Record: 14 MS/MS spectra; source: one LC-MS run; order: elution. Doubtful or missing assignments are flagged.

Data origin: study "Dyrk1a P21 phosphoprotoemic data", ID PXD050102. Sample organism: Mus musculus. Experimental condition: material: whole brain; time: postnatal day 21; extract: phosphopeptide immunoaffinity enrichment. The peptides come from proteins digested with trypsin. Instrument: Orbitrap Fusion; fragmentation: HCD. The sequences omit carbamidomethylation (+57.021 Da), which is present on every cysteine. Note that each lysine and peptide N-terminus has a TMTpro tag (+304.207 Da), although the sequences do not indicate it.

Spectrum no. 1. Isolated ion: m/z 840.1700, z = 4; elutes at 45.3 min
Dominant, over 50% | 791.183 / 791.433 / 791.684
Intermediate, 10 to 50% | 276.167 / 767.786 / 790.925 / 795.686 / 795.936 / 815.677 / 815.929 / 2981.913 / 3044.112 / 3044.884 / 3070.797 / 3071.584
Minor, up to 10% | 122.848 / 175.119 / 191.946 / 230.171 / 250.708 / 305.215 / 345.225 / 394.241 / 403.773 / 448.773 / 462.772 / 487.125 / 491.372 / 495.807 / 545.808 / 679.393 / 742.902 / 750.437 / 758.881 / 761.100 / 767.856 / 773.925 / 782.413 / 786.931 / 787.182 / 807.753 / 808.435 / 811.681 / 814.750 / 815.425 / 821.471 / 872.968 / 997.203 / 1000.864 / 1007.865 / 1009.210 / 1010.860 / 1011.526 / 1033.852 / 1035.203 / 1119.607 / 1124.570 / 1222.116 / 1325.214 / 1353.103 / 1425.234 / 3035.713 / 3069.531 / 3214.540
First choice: GS[Phospho]LSRHPSS[Phospho]QLAGPGVEGGEGTQKPR, probability 20%; GS[Phospho]LSRHPS[Phospho]SQLAGPGVEGGEGTQKPR, probability 15%; GSLS[Phospho]RHPSS[Phospho]QLAGPGVEGGEGTQKPR, probability 10%; GSLS[Phospho]RHPS[Phospho]SQLAGPGVEGGEGTQKPR, probability 10%; something unlisted, probability 45%
Peak identities (best match): 175.119 (y1), 305.215 (cleaved tag), 394.241 (b5-H3PO4^2), 462.772 (b6-H3PO4^2), 495.807 (y6^2), 758.881 (b11-H3PO4^2), 808.435 (y13^2), 815.677 (p-H3PO4^4), 815.929 (p-H3PO4^4 M+1), 1119.607 (y20-H3PO4^2)

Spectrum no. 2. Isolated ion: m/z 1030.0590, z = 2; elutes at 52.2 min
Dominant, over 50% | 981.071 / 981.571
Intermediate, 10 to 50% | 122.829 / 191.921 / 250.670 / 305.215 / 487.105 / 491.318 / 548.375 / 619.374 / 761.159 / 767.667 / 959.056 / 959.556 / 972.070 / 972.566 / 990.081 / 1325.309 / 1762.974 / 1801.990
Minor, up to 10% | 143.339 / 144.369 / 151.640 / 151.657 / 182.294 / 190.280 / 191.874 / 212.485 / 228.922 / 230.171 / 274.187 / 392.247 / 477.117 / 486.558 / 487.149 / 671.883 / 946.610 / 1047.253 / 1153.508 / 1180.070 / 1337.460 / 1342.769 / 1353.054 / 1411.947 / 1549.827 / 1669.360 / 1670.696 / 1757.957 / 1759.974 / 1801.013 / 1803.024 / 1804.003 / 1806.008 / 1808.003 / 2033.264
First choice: SVQPTS[Phospho]EERIPK, probability 50%; SVQPT[Phospho]SEERIPK, probability 40%
Taxon: Mus musculus
Peak identities (best match): 305.215 (cleaved tag), 392.247 (b1), 491.318 (b2), 548.375 (y2), 619.374 (b3), 671.883 (y9-H3PO4^2), 946.610 (y5), 981.071 (p-H3PO4^2), 981.571 (p-H3PO4^2 M+1), 1342.769 (y9-H3PO4)

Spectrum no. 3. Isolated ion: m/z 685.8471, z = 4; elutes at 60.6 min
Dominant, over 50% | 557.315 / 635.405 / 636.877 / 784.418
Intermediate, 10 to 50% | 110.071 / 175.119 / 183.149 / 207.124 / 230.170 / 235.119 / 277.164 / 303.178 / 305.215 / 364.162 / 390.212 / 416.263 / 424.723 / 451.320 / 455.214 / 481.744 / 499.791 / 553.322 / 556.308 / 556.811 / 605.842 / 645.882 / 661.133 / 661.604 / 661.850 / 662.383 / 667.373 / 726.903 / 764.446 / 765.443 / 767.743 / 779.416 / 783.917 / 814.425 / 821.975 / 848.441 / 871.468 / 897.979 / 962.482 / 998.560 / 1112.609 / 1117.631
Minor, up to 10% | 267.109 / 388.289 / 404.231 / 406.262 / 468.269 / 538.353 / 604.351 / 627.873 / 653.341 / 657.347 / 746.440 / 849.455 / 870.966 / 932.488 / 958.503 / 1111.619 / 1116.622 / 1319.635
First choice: TCKDPIEDINS[Phospho]PEHIQR, probability 99%
Bonds covered: 12 of 16
Taxon: Mus musculus
Peak identities: 110.071 (H immonium), 175.119 (y1), 267.109 (internal EH), 277.164 (y4^2), 303.178 (y2), 305.215 (cleaved tag), 364.162 (internal PEH), 390.212 (y6^2), 406.262 (b1), 416.263 (y3), 424.723 (y7-H3PO4^2), 455.214 (internal DPIE), 481.744 (y8-H3PO4^2), 553.322 (y4), 557.315 (b4^2), 605.842 (b5^2), 662.383 (b6^2), 726.903 (b7^2), 779.416 (y6), 784.418 (b8^2), 848.441 (y7-H3PO4), 897.979 (b10^2), 932.488 (b11-H3PO4^2), 962.482 (y8-H3PO4), 1319.635 (y11-H3PO4)

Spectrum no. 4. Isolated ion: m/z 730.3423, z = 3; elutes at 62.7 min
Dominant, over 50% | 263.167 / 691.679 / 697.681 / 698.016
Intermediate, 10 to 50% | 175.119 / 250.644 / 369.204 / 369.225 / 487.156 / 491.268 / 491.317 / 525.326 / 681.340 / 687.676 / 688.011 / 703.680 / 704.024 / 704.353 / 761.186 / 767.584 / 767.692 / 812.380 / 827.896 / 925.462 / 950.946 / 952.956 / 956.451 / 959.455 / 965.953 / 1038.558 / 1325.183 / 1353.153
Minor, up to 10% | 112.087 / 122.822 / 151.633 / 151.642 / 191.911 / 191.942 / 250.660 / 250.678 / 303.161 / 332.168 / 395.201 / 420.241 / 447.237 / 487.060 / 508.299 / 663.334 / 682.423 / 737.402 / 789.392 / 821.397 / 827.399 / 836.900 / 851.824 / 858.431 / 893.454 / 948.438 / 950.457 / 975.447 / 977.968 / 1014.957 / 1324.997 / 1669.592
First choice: DSSSMLLCSS[Phospho]PDRPPR, probability 85%; DSSSMLLCS[Phospho]SPDRPPR, probability 15%
Bonds covered: 9 of 15
Taxon: Mus musculus
Peak identities (best match): 112.087 (R-NH3 immonium), 175.119 (y1), 263.167 (y4^2), 369.204 (y6^2), 369.225 (y3), 420.241 (b1), 447.237 (y8-H3PO4^2), 508.299 (y4-NH3), 525.326 (y4), 663.334 (b4-H2O), 681.340 (b4), 697.681 (p-H3PO4^3), 698.016 (p-H3PO4^3 M+1), 737.402 (y6), 812.380 (b5), 893.454 (y8-H3PO4), 925.462 (b6), 1038.558 (b7)

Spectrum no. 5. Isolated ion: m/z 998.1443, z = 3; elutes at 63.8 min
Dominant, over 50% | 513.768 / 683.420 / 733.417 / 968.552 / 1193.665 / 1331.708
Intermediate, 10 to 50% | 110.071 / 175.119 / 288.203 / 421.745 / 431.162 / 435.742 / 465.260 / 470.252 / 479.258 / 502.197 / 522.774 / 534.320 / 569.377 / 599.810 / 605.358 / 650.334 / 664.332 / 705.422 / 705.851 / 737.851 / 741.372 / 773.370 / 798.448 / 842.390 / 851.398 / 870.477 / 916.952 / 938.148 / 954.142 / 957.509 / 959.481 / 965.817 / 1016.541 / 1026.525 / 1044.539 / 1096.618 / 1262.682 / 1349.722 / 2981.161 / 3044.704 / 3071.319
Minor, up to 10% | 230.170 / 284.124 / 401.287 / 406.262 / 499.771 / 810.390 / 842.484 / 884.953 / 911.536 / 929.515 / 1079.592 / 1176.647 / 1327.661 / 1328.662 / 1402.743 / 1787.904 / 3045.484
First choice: TQAQHSSPGEM[Oxidation]ASS[Phospho]PQGLDNPALLR, probability 95%
Bonds covered: 21 of 24
Taxon: Mus musculus
Peak identities: 110.071 (H immonium), 175.119 (y1), 284.124 (internal PGE), 288.203 (y2), 401.287 (y3), 406.262 (b1), 431.162 (internal PGEM[Oxidation]), 435.742 (b5^2), 470.252 (b6-H2O^2), 479.258 (b6^2), 502.197 (internal PGEM[Oxidation]A), 513.768 (b7-H2O^2), 522.774 (b7^2), 534.320 (b2), 569.377 (y5), 599.810 (b9^2), 605.358 (b3), 664.332 (b10^2), 683.420 (y6), 705.422 (a4), 733.417 (b4), 737.851 (b11^2), 773.370 (b12^2), 798.448 (y7), 842.484 (a5), 851.398 (b14-H3PO4^2), 870.477 (b5), 911.536 (y8), 929.515 (a6), 957.509 (b6), 968.552 (y9), 1016.541 (a7), 1026.525 (b7-H2O), 1044.539 (b7), 1079.592 (y10-NH3), 1096.618 (y10), 1176.647 (y11-NH3), 1193.665 (y11), 1262.682 (y12-H3PO4), 1327.661 (b10), 1328.662 (b10 M+1), 1349.722 (y13-H3PO4)

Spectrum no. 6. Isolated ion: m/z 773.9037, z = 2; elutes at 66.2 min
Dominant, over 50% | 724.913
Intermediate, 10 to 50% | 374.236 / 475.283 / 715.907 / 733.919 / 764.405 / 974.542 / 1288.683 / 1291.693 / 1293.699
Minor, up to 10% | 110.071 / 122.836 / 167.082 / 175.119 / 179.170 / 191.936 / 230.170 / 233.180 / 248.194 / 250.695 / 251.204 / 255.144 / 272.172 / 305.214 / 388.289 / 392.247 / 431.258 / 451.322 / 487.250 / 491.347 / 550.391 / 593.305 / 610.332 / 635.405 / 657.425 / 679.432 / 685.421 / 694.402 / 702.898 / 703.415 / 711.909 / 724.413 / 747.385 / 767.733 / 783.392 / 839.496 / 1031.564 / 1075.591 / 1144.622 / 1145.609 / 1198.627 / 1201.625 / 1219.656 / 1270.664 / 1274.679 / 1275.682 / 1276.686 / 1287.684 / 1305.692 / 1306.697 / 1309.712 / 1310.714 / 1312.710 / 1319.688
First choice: S[Phospho]TPLPGPPGSPR, probability 85%; ST[Phospho]PLPGPPGSPR, probability 15%
Bonds covered: 6 of 11
Taxon: Mus musculus
Peak identities (best match): 175.119 (y1), 255.144 (y2-NH3), 272.172 (y2), 305.214 (cleaved tag), 475.283 (b2-H3PO4), 593.305 (y6-NH3), 610.332 (y6), 685.421 (b4-H3PO4), 724.913 (p-H3PO4^2), 747.385 (y8-NH3), 764.405 (y8), 783.392 (b4), 839.496 (b6-H3PO4), 974.542 (y10), 1075.591 (y11)

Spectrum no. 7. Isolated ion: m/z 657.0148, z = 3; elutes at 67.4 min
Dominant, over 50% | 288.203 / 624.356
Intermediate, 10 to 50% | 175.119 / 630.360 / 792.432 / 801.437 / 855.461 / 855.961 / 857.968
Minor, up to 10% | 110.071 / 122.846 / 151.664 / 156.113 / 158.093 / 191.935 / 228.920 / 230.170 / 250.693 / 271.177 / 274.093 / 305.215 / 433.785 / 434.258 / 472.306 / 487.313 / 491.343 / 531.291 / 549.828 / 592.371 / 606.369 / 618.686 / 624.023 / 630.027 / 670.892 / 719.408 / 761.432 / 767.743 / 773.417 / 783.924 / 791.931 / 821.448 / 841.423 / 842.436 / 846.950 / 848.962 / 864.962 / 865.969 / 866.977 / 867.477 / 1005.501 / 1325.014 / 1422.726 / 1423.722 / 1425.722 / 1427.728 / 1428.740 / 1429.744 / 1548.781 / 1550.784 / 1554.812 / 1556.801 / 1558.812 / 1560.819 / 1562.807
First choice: EKYS[Phospho]LEQDIR, probability 99%
Bonds covered: 6 of 9
Taxon: Mus musculus
Peak identities: 158.093 (y1-NH3), 175.119 (y1), 271.177 (y2-NH3), 288.203 (y2), 305.215 (cleaved tag), 433.785 (b2^2), 434.258 (b1), 531.291 (y4), 549.828 (b4-H3PO4^2), 606.369 (b5-H3PO4^2), 624.356 (p-H3PO4^3), 670.892 (b6-H3PO4^2), 719.408 (y9-H3PO4^2), 773.417 (y6), 792.432 (b8-H3PO4^2), 841.423 (b8^2), 842.436 (y7-H3PO4), 1005.501 (y8-H3PO4)

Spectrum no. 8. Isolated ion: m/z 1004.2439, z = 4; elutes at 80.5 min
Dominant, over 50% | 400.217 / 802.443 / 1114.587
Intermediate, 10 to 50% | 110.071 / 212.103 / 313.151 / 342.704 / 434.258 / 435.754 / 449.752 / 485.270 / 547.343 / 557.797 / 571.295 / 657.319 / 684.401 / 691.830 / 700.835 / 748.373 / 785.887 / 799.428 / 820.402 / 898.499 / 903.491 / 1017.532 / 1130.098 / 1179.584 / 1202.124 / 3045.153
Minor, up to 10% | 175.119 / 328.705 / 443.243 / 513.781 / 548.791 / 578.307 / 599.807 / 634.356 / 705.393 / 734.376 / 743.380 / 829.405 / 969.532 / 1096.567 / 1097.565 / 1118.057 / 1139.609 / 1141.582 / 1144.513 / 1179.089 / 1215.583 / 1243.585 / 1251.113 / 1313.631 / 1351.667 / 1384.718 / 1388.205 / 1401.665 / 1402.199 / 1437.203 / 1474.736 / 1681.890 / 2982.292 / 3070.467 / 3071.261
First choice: EIHDVAGDGDSLGSPGPTRS[Phospho]PSLGNVPNTPASTISAR, probability 85%; EIHDVAGDGDSLGSPGPT[Phospho]RSPSLGNVPNTPASTISAR, probability 10%
Bonds covered: 23 of 36
Taxon: Mus musculus
Peak identities (best match): 110.071 (H immonium), 175.119 (y1), 212.103 (internal PN), 313.151 (internal PNT), 342.704 (b3^2), 400.217 (b4^2), 434.258 (b1), 443.243 (y9-H2O^2), 449.752 (b5^2), 485.270 (b6^2), 513.781 (b7^2), 547.343 (b2), 548.791 (y11-H2O^2), 557.797 (y11^2), 571.295 (b8^2), 599.807 (b9^2), 634.356 (y6), 657.319 (b10^2), 684.401 (b3), 691.830 (b11-H2O^2), 700.835 (b11^2), 705.393 (y7), 748.373 (b12-H2O^2), 785.887 (b13^2), 799.428 (b4), 802.443 (y8), 820.402 (b14-H2O^2), 829.405 (b14^2), 898.499 (b5), 903.491 (y9), 969.532 (b6), 1017.532 (y10), 1096.567 (y11-H2O), 1097.565 (y11-NH3), 1114.587 (y11), 1118.057 (b20-H3PO4^2), 1130.098 (y23-H3PO4^2), 1141.582 (b8), 1179.089 (y23^2), 1179.584 (y23^2 M+1), 1202.124 (y25-H3PO4^2), 1251.113 (y25^2), 1313.631 (b10), 1384.718 (y14), 1388.205 (y29-H3PO4^2), 1437.203 (y29^2), 1681.890 (y17)

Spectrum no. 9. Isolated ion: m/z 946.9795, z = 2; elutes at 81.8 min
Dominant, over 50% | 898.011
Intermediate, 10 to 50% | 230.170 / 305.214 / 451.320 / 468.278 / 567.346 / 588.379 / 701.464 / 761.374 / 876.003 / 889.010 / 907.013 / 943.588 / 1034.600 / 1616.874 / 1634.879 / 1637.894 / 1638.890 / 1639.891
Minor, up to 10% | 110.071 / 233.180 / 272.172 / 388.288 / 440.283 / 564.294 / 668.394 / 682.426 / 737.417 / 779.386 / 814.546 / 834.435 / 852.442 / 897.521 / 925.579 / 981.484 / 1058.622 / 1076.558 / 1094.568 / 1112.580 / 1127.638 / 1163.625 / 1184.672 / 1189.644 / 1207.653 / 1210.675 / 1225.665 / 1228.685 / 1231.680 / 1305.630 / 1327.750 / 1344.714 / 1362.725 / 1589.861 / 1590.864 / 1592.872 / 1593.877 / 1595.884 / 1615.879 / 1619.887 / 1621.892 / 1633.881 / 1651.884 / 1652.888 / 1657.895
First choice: GSDGAS[Phospho]PPASPSIIPR, probability 85%; something unlisted, probability 15%
Bonds covered: 4 of 15
Taxon: Mus musculus
Peak identities: 272.172 (y2), 305.214 (cleaved tag), 564.294 (b3), 682.426 (y6), 761.374 (b6-H3PO4), 1034.600 (y10), 1231.680 (y13-H3PO4)

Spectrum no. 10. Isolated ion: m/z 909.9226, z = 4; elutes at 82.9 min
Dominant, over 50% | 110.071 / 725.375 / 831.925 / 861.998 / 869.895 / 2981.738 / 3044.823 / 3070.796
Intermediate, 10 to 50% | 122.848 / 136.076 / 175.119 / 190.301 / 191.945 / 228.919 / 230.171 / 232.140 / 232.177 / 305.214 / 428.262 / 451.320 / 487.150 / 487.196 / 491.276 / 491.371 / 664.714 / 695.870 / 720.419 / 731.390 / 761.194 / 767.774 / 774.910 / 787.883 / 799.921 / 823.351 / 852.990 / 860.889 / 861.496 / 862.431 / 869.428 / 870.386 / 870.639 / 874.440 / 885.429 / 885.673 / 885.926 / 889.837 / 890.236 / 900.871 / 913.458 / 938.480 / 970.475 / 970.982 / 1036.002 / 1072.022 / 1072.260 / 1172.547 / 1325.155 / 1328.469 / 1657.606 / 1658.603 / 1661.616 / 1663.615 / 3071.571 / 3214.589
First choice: ERPISM[Oxidation]INEASNYNMASDYAVHPMS[Phospho]PVGR, probability 90%
Bonds covered: 12 of 28
Taxon: Mus musculus
Peak identities: 110.071 (H immonium), 136.076 (Y immonium), 175.119 (y1), 232.140 (y2), 305.214 (cleaved tag), 428.262 (y4), 695.870 (b9^2), 725.375 (y7-H3PO4), 731.390 (b10^2), 774.910 (b11^2), 823.351 (y7), 831.925 (b12^2), 862.431 (y8-H3PO4), 885.429 (p-H3PO4^4), 885.673 (p-H3PO4^4 M+1), 885.926 (p-H3PO4^4 M+2), 913.458 (b13^2), 970.475 (b14^2), 970.982 (b14^2 M+1), 1036.002 (b15^2), 1172.547 (b18^2)

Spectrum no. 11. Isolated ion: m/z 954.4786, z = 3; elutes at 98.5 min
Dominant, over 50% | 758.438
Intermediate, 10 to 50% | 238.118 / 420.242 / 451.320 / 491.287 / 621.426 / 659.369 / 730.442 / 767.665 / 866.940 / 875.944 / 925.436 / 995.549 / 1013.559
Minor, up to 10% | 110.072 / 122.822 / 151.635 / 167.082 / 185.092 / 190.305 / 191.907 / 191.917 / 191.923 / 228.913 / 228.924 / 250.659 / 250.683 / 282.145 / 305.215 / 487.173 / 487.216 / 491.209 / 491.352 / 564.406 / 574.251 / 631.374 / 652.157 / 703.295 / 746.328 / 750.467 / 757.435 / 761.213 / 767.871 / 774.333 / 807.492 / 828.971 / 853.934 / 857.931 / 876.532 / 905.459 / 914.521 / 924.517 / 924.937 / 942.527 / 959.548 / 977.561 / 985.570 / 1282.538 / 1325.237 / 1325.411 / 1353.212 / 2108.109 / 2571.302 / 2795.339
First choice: DAPAVPSAPPSYEEATS[Phospho]GEGLK, probability 70%; DAPAVPSAPPSYEEAT[Phospho]SGEGLK, probability 25%
Taxon: Mus musculus
Peak identities (best match): 167.082 (internal PS-H2O), 185.092 (internal PS), 282.145 (internal PPS), 305.215 (cleaved tag), 420.242 (b1), 451.320 (y1), 564.406 (y2), 574.251 (internal PPSYE), 621.426 (y3), 631.374 (a4), 659.369 (b4), 703.295 (internal PPSYEE), 730.442 (a5), 750.467 (y4), 758.438 (b5), 807.492 (y5), 875.944 (y14-H3PO4^2), 924.517 (b7-H2O), 924.937 (y14^2), 925.436 (y14^2 M+1), 942.527 (b7), 977.561 (y7-H3PO4), 985.570 (a8), 995.549 (b8-H2O), 1013.559 (b8)

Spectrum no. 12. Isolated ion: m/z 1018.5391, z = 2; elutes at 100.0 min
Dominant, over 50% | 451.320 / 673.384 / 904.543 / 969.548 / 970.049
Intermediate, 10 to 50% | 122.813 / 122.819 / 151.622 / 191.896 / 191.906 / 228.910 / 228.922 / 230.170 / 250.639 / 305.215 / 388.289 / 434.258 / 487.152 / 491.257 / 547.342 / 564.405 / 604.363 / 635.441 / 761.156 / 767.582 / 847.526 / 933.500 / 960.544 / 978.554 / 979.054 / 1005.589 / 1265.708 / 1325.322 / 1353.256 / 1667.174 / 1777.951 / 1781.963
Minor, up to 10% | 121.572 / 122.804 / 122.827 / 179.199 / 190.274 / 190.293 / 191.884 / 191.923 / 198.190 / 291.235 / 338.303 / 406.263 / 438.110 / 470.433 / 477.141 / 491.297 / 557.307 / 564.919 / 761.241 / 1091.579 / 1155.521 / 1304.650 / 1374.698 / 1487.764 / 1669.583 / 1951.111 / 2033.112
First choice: ELGS[Phospho]PYTGPDALK, probability 99%
Bonds covered: 10 of 12
Taxon: Mus musculus
Peak identities: 305.215 (cleaved tag), 406.263 (a1), 434.258 (b1), 451.320 (y1), 547.342 (b2), 564.405 (y2), 604.363 (b3), 635.441 (y3), 673.384 (b4-H3PO4), 847.526 (y5), 904.543 (y6), 933.500 (b6-H3PO4), 969.548 (p-H3PO4^2), 970.049 (p-H3PO4^2 M+1), 1005.589 (y7), 1091.579 (b8-H3PO4), 1265.708 (y9), 1374.698 (b11-H3PO4), 1487.764 (b12-H3PO4)

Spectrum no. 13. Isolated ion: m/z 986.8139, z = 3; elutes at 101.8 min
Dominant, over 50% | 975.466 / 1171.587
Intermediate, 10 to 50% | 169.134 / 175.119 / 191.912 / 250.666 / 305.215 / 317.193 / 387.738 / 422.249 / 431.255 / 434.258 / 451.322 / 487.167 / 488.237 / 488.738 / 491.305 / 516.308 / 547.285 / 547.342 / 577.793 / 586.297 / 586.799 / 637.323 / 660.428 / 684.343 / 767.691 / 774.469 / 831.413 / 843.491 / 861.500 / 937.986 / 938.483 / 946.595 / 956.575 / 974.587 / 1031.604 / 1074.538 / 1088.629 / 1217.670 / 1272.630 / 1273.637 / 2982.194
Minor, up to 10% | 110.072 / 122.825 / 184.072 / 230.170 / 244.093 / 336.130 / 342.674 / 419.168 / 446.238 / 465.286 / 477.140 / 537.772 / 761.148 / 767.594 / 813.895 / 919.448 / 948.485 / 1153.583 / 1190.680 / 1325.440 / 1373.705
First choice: ELLNSLGGESS[Phospho]GGTTPVGSFHTEAAR, probability 50%; ELLNSLGGES[Phospho]SGGTTPVGSFHTEAAR, probability 20%; ELLNSLGGESSGGT[Phospho]TPVGSFHTEAAR, probability 15%; ELLNSLGGESSGGTT[Phospho]PVGSFHTEAAR, probability 10%
Taxon: Mus musculus
Peak identities (best match): 110.072 (H immonium), 175.119 (y1), 244.093 (internal GGE), 305.215 (cleaved tag), 317.193 (y3), 342.674 (y6^2), 434.258 (b1), 446.238 (y4), 488.237 (y9^2), 537.772 (y10^2), 547.285 (y5), 547.342 (b2), 586.297 (y11^2), 586.799 (y11^2 M+1), 660.428 (b3), 684.343 (y6), 774.469 (b4), 831.413 (y7), 843.491 (b5-H2O), 861.500 (b5), 946.595 (a6), 956.575 (b6-H2O), 974.587 (b6), 975.466 (y9), 1031.604 (b7), 1074.538 (y10), 1088.629 (b8), 1153.583 (y11-H2O), 1171.587 (y11), 1217.670 (b9), 1272.630 (y12), 1273.637 (y12 M+1)

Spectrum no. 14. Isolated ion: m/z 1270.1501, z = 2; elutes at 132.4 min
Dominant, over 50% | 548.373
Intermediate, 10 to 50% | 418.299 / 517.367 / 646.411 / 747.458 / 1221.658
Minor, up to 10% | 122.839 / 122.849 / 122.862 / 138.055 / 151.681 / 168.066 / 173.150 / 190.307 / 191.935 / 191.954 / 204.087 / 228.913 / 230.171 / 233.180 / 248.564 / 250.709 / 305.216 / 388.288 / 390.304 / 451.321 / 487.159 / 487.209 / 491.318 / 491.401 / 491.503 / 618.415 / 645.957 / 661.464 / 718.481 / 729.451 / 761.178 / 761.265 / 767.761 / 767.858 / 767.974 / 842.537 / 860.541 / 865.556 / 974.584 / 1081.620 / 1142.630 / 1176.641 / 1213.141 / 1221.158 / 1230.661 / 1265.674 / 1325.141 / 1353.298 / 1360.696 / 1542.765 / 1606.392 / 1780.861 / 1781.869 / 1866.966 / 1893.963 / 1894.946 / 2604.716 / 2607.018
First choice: IVETINSDS[Phospho]DSEFGIPK, probability 95%
Bonds covered: 13 of 16
Taxon: Mus musculus
Peak identities: 305.216 (cleaved tag), 390.304 (a1), 418.299 (b1), 451.321 (y1), 517.367 (b2), 548.373 (y2), 618.415 (a3), 646.411 (b3), 661.464 (y3), 718.481 (y4), 729.451 (b4-H2O), 747.458 (b4), 842.537 (b5-H2O), 860.541 (b5), 865.556 (y5), 974.584 (b6), 1081.620 (y7), 1176.641 (b8), 1221.158 (p-H3PO4^2), 1221.658 (p-H3PO4^2 M+1), 1265.674 (y9-H3PO4), 1360.696 (b10-H3PO4), 1780.861 (b14-H3PO4), 1781.869 (b14-H3PO4 M+1)